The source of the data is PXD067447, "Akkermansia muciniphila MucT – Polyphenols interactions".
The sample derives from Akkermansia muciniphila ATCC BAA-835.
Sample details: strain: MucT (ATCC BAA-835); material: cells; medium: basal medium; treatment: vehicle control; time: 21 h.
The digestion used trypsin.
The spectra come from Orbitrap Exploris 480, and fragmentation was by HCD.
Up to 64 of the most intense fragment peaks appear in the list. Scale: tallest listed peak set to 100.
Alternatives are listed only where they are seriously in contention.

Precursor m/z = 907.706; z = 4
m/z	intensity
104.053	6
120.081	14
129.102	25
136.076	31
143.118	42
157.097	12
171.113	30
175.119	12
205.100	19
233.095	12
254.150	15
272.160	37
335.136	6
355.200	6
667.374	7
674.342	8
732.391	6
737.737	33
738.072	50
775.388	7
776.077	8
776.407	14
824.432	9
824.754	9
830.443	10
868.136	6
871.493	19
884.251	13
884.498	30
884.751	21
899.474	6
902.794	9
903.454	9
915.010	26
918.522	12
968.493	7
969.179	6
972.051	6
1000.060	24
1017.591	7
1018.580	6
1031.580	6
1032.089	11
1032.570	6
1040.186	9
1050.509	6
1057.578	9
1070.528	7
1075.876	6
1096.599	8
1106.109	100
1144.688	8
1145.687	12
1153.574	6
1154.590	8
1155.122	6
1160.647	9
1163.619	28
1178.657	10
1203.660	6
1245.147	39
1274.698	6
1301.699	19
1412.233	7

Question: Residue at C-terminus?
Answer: That is arginine (R).

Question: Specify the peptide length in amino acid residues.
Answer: The peptide is 32 residues long.

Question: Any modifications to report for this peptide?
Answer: No modifications to list.

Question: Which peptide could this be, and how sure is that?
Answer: AVTMSDSNGYIYDPDGISPEKLAWVMELKNKR (very strong)

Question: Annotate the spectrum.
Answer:
104.053,imm. M
136.076,imm. Y
143.118,a2+
171.113,b2+
175.119,y1+
205.100,int. TM-CO
233.095,int. TM
254.150,b3-H2O+
272.160,b3+
335.136,int. NGY
355.200,int. PEK
737.737,y19+++
738.072,y19+++ isotope
776.077,y20+++
776.407,y20+++ isotope
830.443,y21+++
868.136,y22+++
871.493,y14++
903.454,parent-NH3++++
915.010,y15++
918.522,y7+
1000.060,y17++
1017.591,y8+
1057.578,y18++
1075.876,y28+++
1106.109,y19++
1155.122,y20-NH3++
1163.619,y20++
1203.660,y9+
1245.147,y21++
1274.698,y10+
1301.699,y22++

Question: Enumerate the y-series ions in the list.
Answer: y1, y7, y8, y9, y10, y14, y15, y17, y18, y19, y20, y21, y22 and y28.

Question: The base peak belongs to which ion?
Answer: Assignment for m/z 1106.109: y19++, i.e. the last 19 residues (PDGISPEKLAWVMELKNKR), charge 2+.